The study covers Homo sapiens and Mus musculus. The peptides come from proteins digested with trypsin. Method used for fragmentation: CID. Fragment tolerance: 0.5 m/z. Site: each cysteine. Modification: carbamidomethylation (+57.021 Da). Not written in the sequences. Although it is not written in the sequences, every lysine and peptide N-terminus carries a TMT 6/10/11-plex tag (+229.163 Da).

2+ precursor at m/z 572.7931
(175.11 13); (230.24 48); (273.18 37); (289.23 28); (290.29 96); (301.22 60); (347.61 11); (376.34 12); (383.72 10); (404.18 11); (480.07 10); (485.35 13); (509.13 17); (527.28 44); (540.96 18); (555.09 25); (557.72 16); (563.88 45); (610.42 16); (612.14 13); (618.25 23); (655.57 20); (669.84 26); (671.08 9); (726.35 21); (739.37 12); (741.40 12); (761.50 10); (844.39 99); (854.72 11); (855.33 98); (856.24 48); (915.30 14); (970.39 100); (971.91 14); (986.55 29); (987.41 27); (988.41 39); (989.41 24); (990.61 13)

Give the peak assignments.
y1 +R at 175.11, y2 +D at 290.29, y5 +QAE at 618.25, y7 +PE at 844.39, b1 +A at 301.22, b3 +PE at 527.28, b5 +QA at 726.35, b6 +E at 855.33, b7 +D at 970.39, a1 at 273.18, p-H2O^2+ at 563.88, b6 13C at 856.24

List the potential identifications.
APEQAEDR (98%)